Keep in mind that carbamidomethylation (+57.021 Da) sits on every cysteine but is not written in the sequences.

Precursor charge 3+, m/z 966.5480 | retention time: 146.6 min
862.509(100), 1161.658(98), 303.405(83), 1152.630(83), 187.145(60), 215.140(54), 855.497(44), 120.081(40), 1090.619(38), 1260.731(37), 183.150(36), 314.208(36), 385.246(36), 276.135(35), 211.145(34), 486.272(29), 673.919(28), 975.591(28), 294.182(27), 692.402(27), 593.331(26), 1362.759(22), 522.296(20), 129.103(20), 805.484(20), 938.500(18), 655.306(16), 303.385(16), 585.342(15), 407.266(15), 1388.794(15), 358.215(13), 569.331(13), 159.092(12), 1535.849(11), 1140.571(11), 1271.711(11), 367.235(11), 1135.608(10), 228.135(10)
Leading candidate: TIVAINKDPEAPIFQVADIGIVADLFK
Estimated confidence: 0.99
Not ruled out: none
Cleavages seen: 18 of 26 | From protein: LD07532p (wal, Q7KLW5) | Protein positions: 305-331 | Residues the ladder does not order: T1-I2, I5-D8, P9-A11, P12-I13, F26-K27
Peak labels: y2 at 294.182; y3 at 407.266; y4 at 522.296; y5 at 593.331; y6 at 692.402; y7 at 805.484; y8 at 862.509; y9 at 975.591; y10 at 1090.619; y11 at 1161.658; y12 at 1260.731; y13 at 1388.794; y14 at 1535.849; b2 at 215.140; b3 at 314.208; b4 at 385.246; b8 at 855.497; b11 at 1152.630; b13 at 1362.759; y1-H2O at 129.103; b4-H2O at 367.235; b11-NH3 at 1135.608; a2 at 187.145; internal PI-CO at 183.150; internal PI at 211.145; internal IN at 228.135; internal FQ at 276.135; internal PIF at 358.215; internal PIFQ at 486.272; internal PIFQV at 585.342; Imm-F at 120.081

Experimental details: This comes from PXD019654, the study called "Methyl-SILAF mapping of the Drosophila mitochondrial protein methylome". Source species: Drosophila melanogaster. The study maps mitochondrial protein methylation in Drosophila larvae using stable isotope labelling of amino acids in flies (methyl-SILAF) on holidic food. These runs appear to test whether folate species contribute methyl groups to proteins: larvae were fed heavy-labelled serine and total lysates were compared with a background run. The proteins were cleaved with trypsin. Dissociation method: HCD.